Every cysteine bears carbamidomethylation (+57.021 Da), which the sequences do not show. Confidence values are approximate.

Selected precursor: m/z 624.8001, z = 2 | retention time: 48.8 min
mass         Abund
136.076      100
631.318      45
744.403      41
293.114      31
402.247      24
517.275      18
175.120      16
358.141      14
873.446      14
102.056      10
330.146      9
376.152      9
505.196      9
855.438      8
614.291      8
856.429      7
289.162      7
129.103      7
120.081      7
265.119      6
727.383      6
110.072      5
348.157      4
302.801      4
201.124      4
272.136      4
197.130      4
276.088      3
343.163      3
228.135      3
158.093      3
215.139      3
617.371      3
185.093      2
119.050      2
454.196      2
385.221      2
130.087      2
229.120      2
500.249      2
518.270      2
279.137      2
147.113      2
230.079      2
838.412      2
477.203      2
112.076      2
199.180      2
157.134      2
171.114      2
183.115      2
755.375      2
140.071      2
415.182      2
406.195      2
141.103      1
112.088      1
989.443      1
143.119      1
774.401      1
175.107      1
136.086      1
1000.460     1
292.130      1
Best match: [Gln->pyro-Glu]-QTYELNDLNR [secure, 99%]
Formula: C53H81N15O20
Error: +5.9 ppm
Intensity explained: 81%
Cleavages seen: 7 of 9
Neutral mass: 1247.586 Da
Order not shown by the fragments: Q1-Y3
Fragment ions: 136.08 (immonium Y), 631.32 (y5), 744.40 (y6), 293.11 (int. YE), 402.25 (y3), 517.28 (y4), 175.12 (y1), 358.14 (b3-H2O), 873.45 (y7), 102.06 (immonium E), 376.15 (b3), 505.20 (b4), 855.44 (y7-H2O), 614.29 (y5-NH3), 289.16 (y2), 265.12 (int. TY), 727.38 (y6-NH3), 348.16 (a3), 201.12 (int. DL-CO), 272.14 (y2-NH3), 343.16 (int. LND), 228.14 (int. LN), 158.09 (y1-NH3), 185.09 (a2), 385.22 (y3-NH3), 229.12 (int. DL), 500.25 (y4-NH3), 230.08 (int. ND), 477.20 (a4), 112.09 (immonium R-NH3)

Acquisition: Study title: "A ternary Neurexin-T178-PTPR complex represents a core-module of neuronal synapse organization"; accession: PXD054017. Species listed for the study: Mus musculus and Rattus norvegicus. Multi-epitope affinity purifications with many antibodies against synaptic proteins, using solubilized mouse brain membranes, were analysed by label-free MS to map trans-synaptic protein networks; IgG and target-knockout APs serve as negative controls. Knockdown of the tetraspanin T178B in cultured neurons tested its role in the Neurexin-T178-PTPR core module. Peptides were generated by digestion with trypsin. Fragmentation = HCD.